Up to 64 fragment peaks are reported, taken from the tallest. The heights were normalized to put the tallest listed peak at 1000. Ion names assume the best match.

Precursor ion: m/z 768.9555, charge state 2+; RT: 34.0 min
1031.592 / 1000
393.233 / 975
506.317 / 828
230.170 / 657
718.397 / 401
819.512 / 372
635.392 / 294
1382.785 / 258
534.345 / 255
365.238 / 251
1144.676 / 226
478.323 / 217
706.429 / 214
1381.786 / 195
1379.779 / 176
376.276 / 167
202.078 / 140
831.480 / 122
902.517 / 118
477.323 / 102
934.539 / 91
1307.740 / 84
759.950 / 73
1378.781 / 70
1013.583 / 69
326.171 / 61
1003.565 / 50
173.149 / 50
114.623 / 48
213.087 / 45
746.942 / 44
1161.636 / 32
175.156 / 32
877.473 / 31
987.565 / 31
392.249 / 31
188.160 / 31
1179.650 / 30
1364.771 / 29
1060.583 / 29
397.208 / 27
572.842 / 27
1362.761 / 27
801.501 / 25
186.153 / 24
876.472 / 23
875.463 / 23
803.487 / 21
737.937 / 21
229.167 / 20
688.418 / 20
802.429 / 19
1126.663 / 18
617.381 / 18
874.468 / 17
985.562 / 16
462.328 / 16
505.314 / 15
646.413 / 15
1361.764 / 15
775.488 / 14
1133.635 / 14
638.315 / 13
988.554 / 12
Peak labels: {"376.276": "y1 +K(tmt)", "477.323": "y2 +T", "534.345": "y3 +G", "635.392": "y4 +T", "706.429": "y5 +A", "819.512": "y6 +L", "934.539": "y7 +D", "1031.592": "y8 +P", "1144.676": "y9 +L", "572.842": "y9^2", "393.233": "b1 +(tmt)-Y", "506.317": "b2 +L", "718.397": "b4 +PD", "831.480": "b5 +L", "902.517": "b6 +A", "1003.565": "b7 +T", "1060.583": "b8 +G", "1161.636": "b9 +T", "617.381": "y4-18", "688.418": "y5-18", "801.501": "y6-18", "1013.583": "y8-18", "1126.663": "y9-18", "985.562": "b7-18", "365.238": "a1", "478.323": "a2", "803.487": "a5", "1133.635": "a9", "759.950": "prec-18^2", "213.087": "int. PD", "326.171": "int. LPD", "397.208": "int. PDLA", "230.170": "whole tag"}
Call: (tmt)-YLPDLATGTK(tmt) - high
Modified residues: a TMT 6/10/11-plex tag on the N-terminus and a TMT 6/10/11-plex tag on K10
Chemical formula: C65[13C]8H119N13[15N]2O20
Precursor mass error: -0.0 ppm
Matched intensity: 82%
Bonds covered: 9 of 9
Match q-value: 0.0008
Measured neutral mass: 1535.896 Da
Stretches of unproven order: none

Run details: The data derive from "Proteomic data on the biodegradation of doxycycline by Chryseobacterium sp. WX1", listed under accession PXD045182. Organism(s): Chryseobacterium sp. P567. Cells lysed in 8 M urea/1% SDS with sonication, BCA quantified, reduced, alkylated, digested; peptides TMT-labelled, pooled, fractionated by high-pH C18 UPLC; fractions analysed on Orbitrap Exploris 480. Conditions of this sample: strain: WX1; material: cells; time: 24 h; medium: doxycycline degradation medium. The sample was digested using trypsin. Acquired on Orbitrap Exploris 480 with HCD.